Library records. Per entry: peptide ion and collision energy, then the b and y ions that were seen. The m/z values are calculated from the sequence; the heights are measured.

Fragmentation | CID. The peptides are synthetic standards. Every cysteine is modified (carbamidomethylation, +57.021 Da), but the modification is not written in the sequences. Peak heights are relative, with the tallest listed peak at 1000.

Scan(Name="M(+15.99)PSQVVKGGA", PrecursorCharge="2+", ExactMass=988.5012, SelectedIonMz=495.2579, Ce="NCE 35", peak_list=[(147.076, 118, "y2"), (204.098, 118, "y3"), (216.134, 59, "y5++"), (245.095, 441, "b2"), (329.698, 59, "y7++"), (332.193, 765, "y4"), (373.214, 323, "y8++"), (421.740, 971, "y9++"), (431.261, 1000, "y5"), (450.734, 588, "b9++"), (460.186, 294, "b4"), (530.330, 500, "y6"), (559.254, 235, "b5"), (658.388, 559, "y7"), (745.420, 706, "y8"), (786.418, 118, "b7"), (842.473, 618, "y9"), (843.439, 177, "b8")])

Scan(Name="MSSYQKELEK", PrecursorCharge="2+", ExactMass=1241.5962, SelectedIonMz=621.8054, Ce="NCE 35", peak_list=[(219.080, 70, "b2"), (276.155, 70, "y2"), (306.112, 30, "b3"), (387.721, 20, "y6++"), (389.239, 210, "y3"), (469.175, 90, "b4"), (512.769, 1000, "y8++"), (518.282, 190, "y4"), (548.753, 60, "b9++"), (556.285, 830, "y9++"), (597.234, 100, "b5"), (646.377, 310, "y5"), (725.329, 50, "b6"), (774.436, 280, "y6"), (854.371, 200, "b7"), (937.499, 260, "y7"), (967.455, 180, "b8"), (1024.531, 320, "y8"), (1096.498, 390, "b9"), (1111.563, 220, "y9")])

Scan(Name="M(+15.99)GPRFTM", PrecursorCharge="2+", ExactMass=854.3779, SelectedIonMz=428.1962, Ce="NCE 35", peak_list=[(150.058, 480, "y1"), (205.064, 130, "b2"), (251.106, 270, "y2"), (302.117, 10, "b3"), (303.147, 30, "b5++"), (326.168, 100, "y5++"), (353.671, 670, "b6++"), (354.679, 230, "y6++"), (398.174, 90, "y3"), (458.218, 170, "b4"), (554.276, 30, "y4"), (605.286, 370, "b5"), (651.328, 300, "y5"), (706.334, 1000, "b6"), (708.350, 110, "y6")])

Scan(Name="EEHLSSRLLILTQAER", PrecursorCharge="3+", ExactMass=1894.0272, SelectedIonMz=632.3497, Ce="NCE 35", peak_list=[(302.656, 48, "y5++"), (304.162, 111, "y2"), (359.198, 48, "y6++"), (375.199, 190, "y3"), (396.151, 79, "b3"), (415.740, 48, "y7++"), (420.204, 16, "b7++"), (476.746, 159, "b8++"), (503.257, 270, "y4"), (509.235, 63, "b4"), (533.288, 429, "b9++"), (589.830, 651, "b10++"), (596.267, 48, "b5"), (604.305, 1000, "y5"), (606.875, 63, "y10++"), (646.372, 286, "b11++"), (650.391, 175, "y11++"), (693.907, 1000, "y12++"), (696.896, 159, "b12++"), (717.389, 682, "y6"), (750.449, 556, "y13++"), (760.925, 95, "b13++"), (796.444, 111, "b14++"), (818.978, 79, "y14++"), (830.473, 508, "y7"), (860.965, 111, "b15++"), (943.557, 48, "y8"), (952.485, 32, "b8"), (1056.641, 16, "y9"), (1065.569, 48, "b9"), (1178.653, 48, "b10")])

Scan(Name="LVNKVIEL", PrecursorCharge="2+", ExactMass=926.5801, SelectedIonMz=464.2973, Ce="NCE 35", peak_list=[(132.102, 20, "y1"), (213.160, 300, "b2"), (228.152, 20, "b4++"), (261.145, 150, "y2"), (327.203, 30, "b3"), (374.229, 70, "y3"), (398.750, 320, "b7++"), (407.755, 60, "y7++"), (455.298, 330, "b4"), (473.297, 20, "y4"), (554.366, 110, "b5"), (601.392, 40, "y5"), (667.450, 530, "b6"), (715.435, 1000, "y6"), (796.493, 500, "b7"), (814.503, 50, "y7")])

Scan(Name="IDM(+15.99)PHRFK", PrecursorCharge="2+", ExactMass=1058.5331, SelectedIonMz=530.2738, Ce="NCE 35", peak_list=[(229.118, 30, "b2"), (294.181, 170, "y2"), (342.701, 40, "y5++"), (376.154, 100, "b3"), (383.687, 10, "b6++"), (416.218, 1000, "y6++"), (450.282, 90, "y3"), (457.221, 70, "b7++"), (473.732, 140, "y7++"), (587.341, 80, "y4"), (610.265, 40, "b5"), (684.394, 340, "y5"), (766.366, 50, "b6"), (831.429, 10, "y6"), (913.435, 50, "b7")])